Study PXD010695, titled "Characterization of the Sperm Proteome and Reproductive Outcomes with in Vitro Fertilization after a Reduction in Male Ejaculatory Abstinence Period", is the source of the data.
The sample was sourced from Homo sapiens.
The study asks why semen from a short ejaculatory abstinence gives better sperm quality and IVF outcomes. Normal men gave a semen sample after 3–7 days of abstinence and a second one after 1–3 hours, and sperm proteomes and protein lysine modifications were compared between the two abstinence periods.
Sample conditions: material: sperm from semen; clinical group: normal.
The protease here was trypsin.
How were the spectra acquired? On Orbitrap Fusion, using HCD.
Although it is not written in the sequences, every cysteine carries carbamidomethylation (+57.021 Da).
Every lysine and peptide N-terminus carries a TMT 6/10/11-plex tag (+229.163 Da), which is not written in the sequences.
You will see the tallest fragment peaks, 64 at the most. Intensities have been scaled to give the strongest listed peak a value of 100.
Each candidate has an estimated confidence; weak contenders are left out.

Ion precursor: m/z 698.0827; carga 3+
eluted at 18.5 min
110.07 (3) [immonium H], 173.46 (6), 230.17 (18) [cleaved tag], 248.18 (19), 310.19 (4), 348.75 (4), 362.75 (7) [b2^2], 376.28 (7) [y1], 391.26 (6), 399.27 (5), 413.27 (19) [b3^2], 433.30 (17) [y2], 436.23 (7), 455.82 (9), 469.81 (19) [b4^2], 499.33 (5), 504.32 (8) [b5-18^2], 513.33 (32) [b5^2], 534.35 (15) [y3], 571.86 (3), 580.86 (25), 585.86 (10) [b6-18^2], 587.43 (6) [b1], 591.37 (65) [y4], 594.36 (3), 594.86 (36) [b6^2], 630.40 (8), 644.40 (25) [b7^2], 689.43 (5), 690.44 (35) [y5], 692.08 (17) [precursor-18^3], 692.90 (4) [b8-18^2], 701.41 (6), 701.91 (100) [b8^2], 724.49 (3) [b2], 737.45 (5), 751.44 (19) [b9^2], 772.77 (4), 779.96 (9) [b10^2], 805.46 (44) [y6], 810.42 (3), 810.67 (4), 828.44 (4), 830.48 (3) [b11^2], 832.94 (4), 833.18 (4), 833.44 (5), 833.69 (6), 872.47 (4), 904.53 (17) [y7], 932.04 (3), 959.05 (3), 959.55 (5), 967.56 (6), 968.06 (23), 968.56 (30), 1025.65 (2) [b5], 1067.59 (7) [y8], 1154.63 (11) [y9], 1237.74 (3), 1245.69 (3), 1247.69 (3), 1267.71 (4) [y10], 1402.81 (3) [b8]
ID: KHTLSYVDVGTGK
Estimated confidence: almost certain
Theoretical neutral mass: 2091.2297 Da
Explained intensity: 71%
Source protein: Succinate dehydrogenase [ubiquinone] flavoprotein subunit, mitochondrial (SDHA, P31040)
Protein positions: 624-636
Measured neutral mass: 2091.226 Da
Residues whose order the peaks leave open: none